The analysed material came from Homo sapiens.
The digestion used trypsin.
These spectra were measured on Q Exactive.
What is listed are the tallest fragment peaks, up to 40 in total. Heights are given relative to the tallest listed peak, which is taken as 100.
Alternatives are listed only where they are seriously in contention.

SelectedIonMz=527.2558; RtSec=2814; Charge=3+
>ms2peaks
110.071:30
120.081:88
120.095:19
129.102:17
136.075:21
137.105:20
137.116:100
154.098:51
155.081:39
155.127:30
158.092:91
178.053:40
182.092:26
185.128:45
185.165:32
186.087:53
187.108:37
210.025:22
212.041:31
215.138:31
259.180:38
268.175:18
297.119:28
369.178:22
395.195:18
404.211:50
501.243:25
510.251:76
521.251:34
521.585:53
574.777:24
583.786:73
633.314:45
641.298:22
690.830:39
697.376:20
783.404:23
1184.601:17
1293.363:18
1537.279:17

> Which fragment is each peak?
185.128 = y1 +R[Label:13C(6)15N(4)] | 641.298 = y5 | 404.211 = y6(2+) +R[Label:13C(6)15N(4)] | 510.251 = y8(2+) +PD | 583.786 = y9(2+) +F | 633.314 = y10(2+) +V | 690.830 = y11(2+) +D | 501.243 = y8-H2O(2+) | 574.777 = y9-H2O(2+) | 182.092 = b2-H2O | 297.119 = b3-H2O | 521.251 = precursor-H2O(3+) | 521.585 = precursor-NH3(3+) | 110.071 = Imm-H | 120.081 = Imm-F

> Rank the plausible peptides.
QADVFPDR[Label:13C(6)15N(4)]DHFGR[Label:13C(6)15N(4)] (99%)